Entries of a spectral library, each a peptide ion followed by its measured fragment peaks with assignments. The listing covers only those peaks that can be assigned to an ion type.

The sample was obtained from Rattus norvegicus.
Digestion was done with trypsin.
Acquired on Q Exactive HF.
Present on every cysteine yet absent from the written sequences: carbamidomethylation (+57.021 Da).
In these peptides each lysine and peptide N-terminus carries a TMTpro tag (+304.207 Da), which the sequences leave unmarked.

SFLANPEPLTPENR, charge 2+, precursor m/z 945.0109
175.12 : 168 y1
289.16 : 191 y2
305.21 : 258 whole tag
392.25 : 295 b1
498.23 : 176 y4-NH3
511.32 : 91 a2
515.26 : 283 y4
539.31 : 279 b2
616.30 : 112 y5
624.40 : 126 a3
652.40 : 444 b3
723.44 : 461 b4
809.41 : 106 y7-NH3
809.48 : 94 a5
826.44 : 999 y7
837.48 : 657 b5
1052.54 : 789 y9
1063.58 : 324 b7
1166.58 : 382 y10
1237.62 : 390 y11
1350.70 : 219 y12
1497.77 : 248 y13
Confidence: 0.99